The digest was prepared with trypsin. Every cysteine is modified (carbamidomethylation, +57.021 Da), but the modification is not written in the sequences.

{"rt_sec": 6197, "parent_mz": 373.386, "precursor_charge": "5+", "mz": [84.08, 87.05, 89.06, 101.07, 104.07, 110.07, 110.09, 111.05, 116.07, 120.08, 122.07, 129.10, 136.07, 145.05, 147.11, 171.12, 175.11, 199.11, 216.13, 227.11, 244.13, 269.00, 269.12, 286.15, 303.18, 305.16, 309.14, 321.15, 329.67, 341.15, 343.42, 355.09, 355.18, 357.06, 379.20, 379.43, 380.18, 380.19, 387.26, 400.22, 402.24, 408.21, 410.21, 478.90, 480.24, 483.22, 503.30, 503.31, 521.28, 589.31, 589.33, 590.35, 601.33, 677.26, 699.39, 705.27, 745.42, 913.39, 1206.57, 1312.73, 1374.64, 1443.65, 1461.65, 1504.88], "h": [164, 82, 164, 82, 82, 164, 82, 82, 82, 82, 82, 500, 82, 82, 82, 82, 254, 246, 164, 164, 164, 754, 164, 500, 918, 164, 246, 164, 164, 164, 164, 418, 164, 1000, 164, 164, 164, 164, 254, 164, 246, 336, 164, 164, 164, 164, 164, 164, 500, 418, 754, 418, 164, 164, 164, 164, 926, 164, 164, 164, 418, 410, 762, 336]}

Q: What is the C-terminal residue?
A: Residue: arginine (R).

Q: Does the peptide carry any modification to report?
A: No, there is none to report.

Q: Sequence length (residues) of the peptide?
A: Its length is 16 residues.

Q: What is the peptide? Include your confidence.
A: HGNVIHVGERDCSVQR [firm]

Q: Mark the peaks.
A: 101.07 = imm. Q, 110.07 = a1, 175.11 = y1, 286.15 = y2-NH3, 303.18 = y2, 309.14 = b3, 321.15 = b6-NH3^2+, 329.67 = b6^2+, 379.20 = b7^2+, 402.24 = y3, 408.21 = b4, 521.28 = b5, 1374.64 = b12, 1443.65 = b13-H2O, 1461.65 = b13